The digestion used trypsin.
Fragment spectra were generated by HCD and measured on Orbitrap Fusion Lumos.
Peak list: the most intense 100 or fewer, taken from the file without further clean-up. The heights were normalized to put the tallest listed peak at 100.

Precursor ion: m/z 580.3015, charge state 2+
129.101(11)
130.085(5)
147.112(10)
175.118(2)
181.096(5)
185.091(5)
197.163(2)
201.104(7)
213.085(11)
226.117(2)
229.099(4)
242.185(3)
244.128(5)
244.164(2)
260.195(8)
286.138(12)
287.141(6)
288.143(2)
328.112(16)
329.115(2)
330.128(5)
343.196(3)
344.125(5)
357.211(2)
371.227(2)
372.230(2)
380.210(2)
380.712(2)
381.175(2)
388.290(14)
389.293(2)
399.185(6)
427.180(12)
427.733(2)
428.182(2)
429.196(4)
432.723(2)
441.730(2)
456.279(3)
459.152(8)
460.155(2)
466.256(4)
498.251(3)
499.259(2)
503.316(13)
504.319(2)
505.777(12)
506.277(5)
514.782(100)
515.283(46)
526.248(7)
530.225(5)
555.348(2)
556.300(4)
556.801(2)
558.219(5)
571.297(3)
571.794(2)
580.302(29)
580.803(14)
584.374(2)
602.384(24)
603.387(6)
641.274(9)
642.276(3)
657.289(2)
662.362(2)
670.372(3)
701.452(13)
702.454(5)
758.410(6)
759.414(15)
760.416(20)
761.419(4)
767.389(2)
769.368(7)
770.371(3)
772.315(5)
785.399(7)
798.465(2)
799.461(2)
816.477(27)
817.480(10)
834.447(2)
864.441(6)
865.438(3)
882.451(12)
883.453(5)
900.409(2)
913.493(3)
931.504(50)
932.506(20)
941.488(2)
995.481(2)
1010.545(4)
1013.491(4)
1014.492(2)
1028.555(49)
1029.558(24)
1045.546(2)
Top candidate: MPDDVVDKLK (99%)
PTMs: none
Calculated mass: 1158.5955 Da
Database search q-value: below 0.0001
Residues the ladder does not order: none
What each peak is:
y1-H2O	129.101
y1-NH3	130.085
y1	147.112
internal-PD-CO	185.091
a2	201.104
internal-PD	213.085
b2	229.099
y2-H2O	242.185
internal-DK	244.128
y2	260.195
internal-PDD	328.112
internal-PDD+i	329.115
internal-DDV	330.128
internal-VDK	343.196
b3	344.125
internal-DKL	357.211
y3	388.290
y3+i	389.293
internal-PDDV	427.180
internal-PDDV+i	428.182
internal-DDVV	429.196
internal-VDKL	456.279
b4	459.152
b4+i	460.155
y8²⁺	466.256
y4	503.316
y4+i	504.319
y9-H2O²⁺	505.777
y9-H2O²⁺+i	506.277
y9²⁺	514.782
y9²⁺+i	515.283
internal-PDDVV	526.248
a5	530.225
b5	558.219
p-H2O²⁺	571.297
p-H2O²⁺+i	571.794
p²⁺	580.302
p²⁺+i	580.803
y5-H2O	584.374
y5	602.384
y5+i	603.387
internal-PDDVVD	641.274
internal-PDDVVD+i	642.276
b6	657.289
y6	701.452
y6+i	702.454
b7	772.315
y7-H2O	798.465
y7-H2O+i	799.461
y7	816.477
y7+i	817.480
b8	900.409
y8-H2O	913.493
y8	931.504
y8+i	932.506
b9-H2O	995.481
y9-H2O	1010.545
b9	1013.491
b9+i	1014.492
y9	1028.555
y9+i	1029.558